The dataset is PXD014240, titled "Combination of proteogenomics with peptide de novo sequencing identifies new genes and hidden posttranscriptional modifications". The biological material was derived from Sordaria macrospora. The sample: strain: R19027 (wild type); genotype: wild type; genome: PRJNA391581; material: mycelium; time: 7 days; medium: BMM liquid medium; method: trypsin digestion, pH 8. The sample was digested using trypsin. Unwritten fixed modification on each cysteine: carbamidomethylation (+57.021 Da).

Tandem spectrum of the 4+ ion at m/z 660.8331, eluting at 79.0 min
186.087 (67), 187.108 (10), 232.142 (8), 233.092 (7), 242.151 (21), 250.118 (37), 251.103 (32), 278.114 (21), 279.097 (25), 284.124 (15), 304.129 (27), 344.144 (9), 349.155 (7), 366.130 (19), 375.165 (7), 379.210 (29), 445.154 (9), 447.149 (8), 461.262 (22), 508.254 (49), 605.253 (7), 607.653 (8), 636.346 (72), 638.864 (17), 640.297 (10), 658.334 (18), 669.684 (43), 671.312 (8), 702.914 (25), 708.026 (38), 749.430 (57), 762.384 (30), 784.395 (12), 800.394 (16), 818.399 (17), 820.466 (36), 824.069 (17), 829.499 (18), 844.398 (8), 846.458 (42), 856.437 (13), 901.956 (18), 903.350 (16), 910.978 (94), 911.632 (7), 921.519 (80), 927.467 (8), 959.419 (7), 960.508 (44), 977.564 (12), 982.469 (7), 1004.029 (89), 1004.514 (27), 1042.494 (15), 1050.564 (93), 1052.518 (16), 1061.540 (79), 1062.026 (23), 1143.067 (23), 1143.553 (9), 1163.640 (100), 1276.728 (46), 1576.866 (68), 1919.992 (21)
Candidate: AVANYDSVEN[Deamidated]GDKIIETAIKEFGR (confidence 98%)
Formula: C115H182N30O41; Monoisotopic mass: 2639.3079 Da; Share of listed intensity explained: 83%; Bonds covered: 20 of 23; Taxon: Sordaria macrospora
Fragment annotation: 186.087 int. AN | 187.108 int. SV | 232.142 y(2) | 242.151 b(3) | 250.118 int. NY-CO | 251.103 int. YD-CO | 278.114 int. NY | 279.097 int. YD | 344.144 int. VEN[Deamidated] | 366.130 int. YDS | 379.210 y(3) | 461.262 y(8)++ | 508.254 y(4) | 607.653 y(16)+++ | 636.346 y(5) | 638.864 y(11)++ | 669.684 y(18)+++ | 702.914 y(12)++ | 708.026 y(19)+++ | 749.430 y(6) | 762.384 y(20)+++ | 800.394 y(21)+++ | 820.466 y(7) | 824.069 y(22)+++ | 846.458 y(15)++ | 901.956 y(16)-H2O++ | 910.978 y(16)++ | 921.519 y(8) | 960.508 y(17)++ | 1004.029 y(18)++ | 1050.564 y(9) | 1052.518 y(19)-H2O++ | 1061.540 y(19)++ | 1143.067 y(20)++ | 1163.640 y(10) | 1276.728 y(11) | 1576.866 y(14) | 1919.992 y(17)